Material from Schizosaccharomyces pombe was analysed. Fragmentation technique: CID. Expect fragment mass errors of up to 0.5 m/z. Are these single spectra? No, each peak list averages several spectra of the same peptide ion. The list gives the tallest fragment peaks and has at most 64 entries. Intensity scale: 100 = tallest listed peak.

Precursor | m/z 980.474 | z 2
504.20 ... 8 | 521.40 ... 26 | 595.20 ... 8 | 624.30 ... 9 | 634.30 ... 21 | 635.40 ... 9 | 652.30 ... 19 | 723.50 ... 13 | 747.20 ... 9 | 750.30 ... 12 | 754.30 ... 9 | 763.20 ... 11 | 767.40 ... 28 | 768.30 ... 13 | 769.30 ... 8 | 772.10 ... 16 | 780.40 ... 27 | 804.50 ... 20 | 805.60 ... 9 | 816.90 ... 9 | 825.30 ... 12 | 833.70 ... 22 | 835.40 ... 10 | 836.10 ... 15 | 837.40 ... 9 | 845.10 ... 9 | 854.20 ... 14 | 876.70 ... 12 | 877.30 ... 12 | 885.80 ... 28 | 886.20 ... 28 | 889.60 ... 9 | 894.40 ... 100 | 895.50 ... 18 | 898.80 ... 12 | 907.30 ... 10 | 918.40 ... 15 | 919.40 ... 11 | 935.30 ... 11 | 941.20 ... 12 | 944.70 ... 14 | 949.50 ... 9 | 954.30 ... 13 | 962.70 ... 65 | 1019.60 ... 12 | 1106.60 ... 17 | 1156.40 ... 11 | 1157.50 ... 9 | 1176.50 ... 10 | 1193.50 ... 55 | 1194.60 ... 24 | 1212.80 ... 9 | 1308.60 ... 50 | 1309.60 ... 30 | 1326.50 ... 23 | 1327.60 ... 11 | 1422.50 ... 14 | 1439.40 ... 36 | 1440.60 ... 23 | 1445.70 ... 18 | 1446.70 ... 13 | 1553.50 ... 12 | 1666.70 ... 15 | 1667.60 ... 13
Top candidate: GDVENHDSSTNGLINLFK
Chance of being right: 0.99
Runners-up: none
Modifications: none | Chemical formula: C83H130N24O31 | Calculated monoisotopic mass: 1958.9334 Da | Matched intensity: 66% | Protein match: Glucose-6-phosphate isomerase (pgi1, P78917) | Protein's organism: Schizosaccharomyces pombe
Explained peaks:
  504.20 y4-17
  521.40 y4
  624.30 a6
  634.30 y5 or b6-18
  652.30 b6
  723.50 y13^2
  747.20 y6
  750.30 b7-17
  767.40 b7
  768.30 b7 M+1
  780.40 y14^2
  804.50 y7
  805.60 y7 M+1
  845.10 y15^2
  854.20 b8
  894.40 y16^2
  918.40 y8
  919.40 y8 M+1
  941.20 b9
  1019.60 y9
  1106.60 y10
  1156.40 b11
  1157.50 b11 M+1
  1193.50 y11
  1194.60 y11 M+1
  1308.60 y12
  1309.60 y12 M+1
  1326.50 b13
  1327.60 b13 M+1
  1422.50 b14-17
  1439.40 b14
  1440.60 b14 M+1
  1445.70 y13
  1446.70 y13 M+1
  1553.50 b15
  1666.70 b16
  1667.60 b16 M+1